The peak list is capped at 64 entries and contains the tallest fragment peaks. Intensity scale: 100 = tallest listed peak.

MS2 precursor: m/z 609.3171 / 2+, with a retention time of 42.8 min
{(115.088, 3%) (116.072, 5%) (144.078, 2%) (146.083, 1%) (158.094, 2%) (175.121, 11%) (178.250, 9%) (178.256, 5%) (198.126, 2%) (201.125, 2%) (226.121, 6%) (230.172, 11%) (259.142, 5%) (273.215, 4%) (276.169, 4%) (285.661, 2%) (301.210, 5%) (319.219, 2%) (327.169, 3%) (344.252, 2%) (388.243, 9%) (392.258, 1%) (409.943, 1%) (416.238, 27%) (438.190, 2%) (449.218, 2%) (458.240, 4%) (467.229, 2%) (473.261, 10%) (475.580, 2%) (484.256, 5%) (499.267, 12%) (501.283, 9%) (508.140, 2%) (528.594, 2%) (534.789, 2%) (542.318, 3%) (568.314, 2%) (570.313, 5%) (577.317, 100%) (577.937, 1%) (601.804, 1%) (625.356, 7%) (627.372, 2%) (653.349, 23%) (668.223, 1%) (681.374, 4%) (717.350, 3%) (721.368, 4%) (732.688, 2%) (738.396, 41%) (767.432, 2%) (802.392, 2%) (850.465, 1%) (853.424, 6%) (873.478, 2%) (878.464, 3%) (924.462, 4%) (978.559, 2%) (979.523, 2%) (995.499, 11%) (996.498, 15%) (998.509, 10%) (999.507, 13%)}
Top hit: [TMT6plex]-ADGPM[Oxidation]PQTR (confidence 99%)
PTMs: a TMT 6/10/11-plex tag on the N-terminus and oxidation on M5 | Chemical formula: C47[13C]4H85N14[15N]O17S | Calculated mass: 1216.6073 Da | Precursor mass error: +10.1 ppm | Share of listed intensity explained: 67% | Bond coverage: 7 of 8 | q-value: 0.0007 | From protein: Elongation factor Tu (tuf, B8G1W4)
Assignments: 158.094: y1-NH3+; 175.121: y1+; 230.172: whole tag; 259.142: y2-NH3+; 273.215: a1+; 276.169: y2+; 301.210: b1+; 327.169: int(PQT); 388.243: a2+; 416.238: b2+; 473.261: b3+; 484.256: y4-NH3+; 501.283: y4+; 542.318: a4+; 570.313: b4+; 577.317: precursor-CH4SO++; 653.349: b5-CH4SO+; 681.374: y6-CH4SO+; 717.350: b5+; 738.396: y7-CH4SO+; 802.392: y7+; 853.424: y8-CH4SO+; 878.464: b7-CH4SO+; 924.462: b7-H2O+

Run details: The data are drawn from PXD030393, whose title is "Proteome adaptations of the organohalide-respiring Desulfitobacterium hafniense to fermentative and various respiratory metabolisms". The sample analysed here came from Desulfitobacterium hafniense DCB-2. Experimental condition: strain: DCB-2; material: cells; extract: OFF-Gel peptide fraction; fraction: 06. Digestion of the proteins employed trypsin. Mass spectrometer Orbitrap Fusion Lumos, fragmentation HCD.